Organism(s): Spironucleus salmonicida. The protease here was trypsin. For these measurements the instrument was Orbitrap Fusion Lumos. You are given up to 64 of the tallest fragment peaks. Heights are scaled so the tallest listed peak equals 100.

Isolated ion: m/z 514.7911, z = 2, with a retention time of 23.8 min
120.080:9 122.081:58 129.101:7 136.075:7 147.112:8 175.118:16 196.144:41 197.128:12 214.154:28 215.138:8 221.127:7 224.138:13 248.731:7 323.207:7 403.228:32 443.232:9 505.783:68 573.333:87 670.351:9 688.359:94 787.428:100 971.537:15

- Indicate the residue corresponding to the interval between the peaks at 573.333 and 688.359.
  Delta = 115.026; match: aspartate (D) (residue mass 115.027).

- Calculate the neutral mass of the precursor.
  The calculation (m/z − 1.00728) × 2 returns 1027.568 Da.

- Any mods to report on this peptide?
  Negative.

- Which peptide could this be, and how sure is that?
  #1 QLVDGLVER, 0.99

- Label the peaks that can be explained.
    175.118 y1+
  403.228 y3+
  573.333 y5+
  688.359 y6+
  787.428 y7+
  670.351 y6-H2O+
  224.138 b2-H2O+
  323.207 b3-H2O+
  214.154 a2+
  505.783 precursor-H2O++

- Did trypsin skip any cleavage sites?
  No, none.